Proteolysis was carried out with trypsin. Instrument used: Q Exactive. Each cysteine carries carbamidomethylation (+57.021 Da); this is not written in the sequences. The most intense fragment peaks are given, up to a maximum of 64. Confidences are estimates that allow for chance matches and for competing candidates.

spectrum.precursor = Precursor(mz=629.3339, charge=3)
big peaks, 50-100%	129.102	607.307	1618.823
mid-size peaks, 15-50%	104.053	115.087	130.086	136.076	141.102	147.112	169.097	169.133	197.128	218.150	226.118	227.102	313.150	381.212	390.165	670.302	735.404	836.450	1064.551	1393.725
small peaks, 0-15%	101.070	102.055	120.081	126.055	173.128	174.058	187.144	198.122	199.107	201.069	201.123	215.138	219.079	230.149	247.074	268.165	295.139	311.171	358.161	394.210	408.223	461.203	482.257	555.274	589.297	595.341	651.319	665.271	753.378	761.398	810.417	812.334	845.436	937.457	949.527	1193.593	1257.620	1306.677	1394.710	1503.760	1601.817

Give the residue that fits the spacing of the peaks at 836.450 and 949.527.
The two peaks differ by 113.077; this matches leucine or isoleucine (L/I), residue mass 113.084.

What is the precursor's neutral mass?
Multiplying (m/z − 1.00728) by 3 gives a neutral mass of 1884.980 Da.

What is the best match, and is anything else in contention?
VPAPQSLEDLTKPEYAK 99%

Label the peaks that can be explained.
- 101.07: immonium Q
- 102.06: immonium E
- 129.10: y1-H2O
- 130.09: y1-NH3
- 136.08: immonium Y
- 141.10: internal-PA-CO
- 147.11: y1
- 169.10: internal-PA
- 169.13: a2
- 187.14: internal-LT-CO
- 197.13: b2
- 198.12: internal-PQ-CO
- 199.11: internal-PE-CO
- 201.12: y2-NH3
- 215.14: internal-LT
- 218.15: y2
- 226.12: internal-PQ
- 227.10: internal-PE
- 230.15: internal-TK
- 268.17: b3
- 295.14: internal-PQS-H2O
- 313.15: internal-PQS
- 358.16: internal-LED
- 381.21: y3
- 390.17: internal-PEY
- 394.21: internal-PAPQ
- 461.20: internal-PEYA
- 555.27: internal-PQSLE
- 589.30: y5-H2O
- 607.31: y5
- 670.30: internal-PQSLED
- 735.40: y6
- 761.40: y13^2
- 836.45: y7
- 845.44: y15^2
- 937.46: b9
- 949.53: y8
- 1064.55: y9
- 1193.59: y10
- 1306.68: y11
- 1393.73: y12
- 1503.76: y13-H2O
- 1601.82: y14-NH3
- 1618.82: y14

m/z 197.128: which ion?
Peak at m/z 197.128, assigned b2: the first 2 residues (VP), charge 1+.

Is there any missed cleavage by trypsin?
No site was missed.

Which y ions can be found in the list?
y1, y2, y3, y5, y6, y7, y8, y9, y10, y11, y12, y13, y14 and y15.